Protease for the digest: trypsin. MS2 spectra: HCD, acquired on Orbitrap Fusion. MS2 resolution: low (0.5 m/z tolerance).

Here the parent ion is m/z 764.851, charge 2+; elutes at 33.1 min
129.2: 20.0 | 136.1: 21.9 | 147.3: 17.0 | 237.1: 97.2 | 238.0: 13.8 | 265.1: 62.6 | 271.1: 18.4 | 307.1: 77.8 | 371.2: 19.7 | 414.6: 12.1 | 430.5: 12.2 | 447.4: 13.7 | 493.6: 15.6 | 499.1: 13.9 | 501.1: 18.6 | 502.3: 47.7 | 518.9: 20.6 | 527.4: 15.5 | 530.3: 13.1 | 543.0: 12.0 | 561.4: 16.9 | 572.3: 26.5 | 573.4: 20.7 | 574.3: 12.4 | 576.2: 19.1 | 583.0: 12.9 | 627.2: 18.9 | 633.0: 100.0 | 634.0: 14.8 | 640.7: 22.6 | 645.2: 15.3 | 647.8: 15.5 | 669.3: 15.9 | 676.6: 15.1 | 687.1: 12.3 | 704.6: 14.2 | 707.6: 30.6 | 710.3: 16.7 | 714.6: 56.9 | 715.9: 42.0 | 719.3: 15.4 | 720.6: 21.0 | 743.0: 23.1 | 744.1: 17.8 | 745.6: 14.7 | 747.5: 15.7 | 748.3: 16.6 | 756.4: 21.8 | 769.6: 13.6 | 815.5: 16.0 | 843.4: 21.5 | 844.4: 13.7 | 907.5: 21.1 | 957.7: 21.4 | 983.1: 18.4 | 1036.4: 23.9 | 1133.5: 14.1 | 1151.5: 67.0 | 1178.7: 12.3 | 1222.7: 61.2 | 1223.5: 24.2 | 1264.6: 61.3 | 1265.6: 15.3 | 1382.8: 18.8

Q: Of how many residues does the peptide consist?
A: Its length is 12 residues.

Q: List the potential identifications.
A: TYLDETVREDC(+57.02)K
Posterior probability: 0.99

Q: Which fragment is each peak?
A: {"y1": 147.3, "y2": 307.1, "y5": 707.6, "y7": 907.5, "y8": 1036.4, "y8²⁺": 518.9, "y9": 1151.5, "y10": 1264.6, "y10²⁺": 633.0, "y11²⁺": 714.6, "b2": 265.1, "b10": 1222.7, "b11": 1382.8, "y1-H2O": 129.2, "y9-H2O": 1133.5, "a2": 237.1, "immonium Y": 136.1, "b10 isotope": 1223.5, "y10 isotope": 1265.6}

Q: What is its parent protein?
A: Lipoprotein (BK022_09385, A0A1S1P1J2), residues 98 to 109.